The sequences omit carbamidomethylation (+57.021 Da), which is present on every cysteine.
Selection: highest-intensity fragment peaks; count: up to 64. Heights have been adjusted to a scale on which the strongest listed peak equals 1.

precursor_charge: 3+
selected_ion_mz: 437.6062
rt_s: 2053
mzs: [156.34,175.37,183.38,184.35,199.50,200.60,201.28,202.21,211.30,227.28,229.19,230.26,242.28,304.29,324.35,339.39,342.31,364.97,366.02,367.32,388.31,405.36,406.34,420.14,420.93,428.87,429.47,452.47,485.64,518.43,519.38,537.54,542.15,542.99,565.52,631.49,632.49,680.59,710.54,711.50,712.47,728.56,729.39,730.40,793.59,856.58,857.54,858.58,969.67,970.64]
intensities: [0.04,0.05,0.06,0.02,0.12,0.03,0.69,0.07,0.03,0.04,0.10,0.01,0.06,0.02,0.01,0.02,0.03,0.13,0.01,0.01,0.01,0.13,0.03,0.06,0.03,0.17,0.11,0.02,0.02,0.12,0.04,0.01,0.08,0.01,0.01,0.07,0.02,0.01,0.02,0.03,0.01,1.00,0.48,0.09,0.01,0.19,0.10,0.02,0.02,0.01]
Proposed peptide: DIIIKPIITER
Chance of being right: 99%
Mods: none; Molecular formula: C60H107N15O17; Precursor error: -0.1 ppm; Matched intensity: 78%; Cleavages seen: 8 of 10; Precursor neutral mass: 1309.797 Da
Fragment matches:
ion	m/z
y1	175.37
a2	201.28
b2-H2O	211.30
b2	229.19
b3	342.31
y6^2	364.97
y3	405.36
y3+i	406.34
y7^2	428.87
y8^2	485.64
y4	518.43
y4+i	519.38
y9^2	542.15
y5	631.49
y5+i	632.49
b6	680.59
y6-NH3	711.50
y6-NH3+i	712.47
y6	728.56
y6+i	729.39
b7	793.59
y7	856.58
y7+i	857.54

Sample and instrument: An anaerobic enrichment culture dominated by Acetobacterium wieringae (with a minor Comamonas sp.) was grown on H2/bicarbonate with or without isoprene to find proteins involved in isoprene reduction to methylbutene. Label-free comparative metaproteomics of replicate cultures from both conditions was combined with metagenome-assembled genomes. Experimental condition: organism: enrichment culture (Acetobacterium wieringae and Comamonas sp.); material: cells; medium: H2/bicarbonate minimal medium; treatment: isoprene; time: 10 days. The digestion used trypsin. MS2 spectra: HCD, acquired on Orbitrap Fusion Lumos. The fragment scans are low resolution (about ±0.5 m/z).